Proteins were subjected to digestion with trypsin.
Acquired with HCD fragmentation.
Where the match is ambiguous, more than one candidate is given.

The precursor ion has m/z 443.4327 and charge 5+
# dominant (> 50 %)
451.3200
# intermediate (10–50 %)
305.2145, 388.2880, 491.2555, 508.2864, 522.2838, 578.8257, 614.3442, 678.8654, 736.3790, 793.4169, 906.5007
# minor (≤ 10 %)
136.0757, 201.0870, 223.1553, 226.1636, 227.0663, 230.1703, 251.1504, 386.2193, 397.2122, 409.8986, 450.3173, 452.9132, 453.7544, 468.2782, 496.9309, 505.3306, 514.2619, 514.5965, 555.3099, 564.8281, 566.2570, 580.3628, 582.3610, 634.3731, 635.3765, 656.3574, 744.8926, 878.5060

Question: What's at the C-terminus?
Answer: It is lysine (K).

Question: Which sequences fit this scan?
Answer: [+304.2071]-YSTHLHLAEDC[+57.0215]MK[+304.2071]
Match confidence: 99%

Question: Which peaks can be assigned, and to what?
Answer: [(451.32, "y1"), (522.28, "b6²⁺"), (736.38, "b10²⁺"), (305.21, "intact tag"), (491.26, "b10³⁺"), (578.83, "b7²⁺"), (906.50, "b5"), (614.34, "b8²⁺"), (678.87, "b9²⁺"), (793.42, "b4"), (397.21, "b4²⁺"), (656.36, "b3"), (582.36, "y2"), (452.91, "b9³⁺"), (251.15, "internal HL"), (453.75, "b5²⁺"), (555.31, "b2"), (468.28, "b1"), (409.90, "b8³⁺"), (136.08, "immonium Y"), (223.16, "internal HL-CO"), (226.16, "y1²⁺"), (878.51, "a5"), (386.22, "b7³⁺"), (201.09, "internal AE")]

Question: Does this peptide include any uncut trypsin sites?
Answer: Missed sites: 0.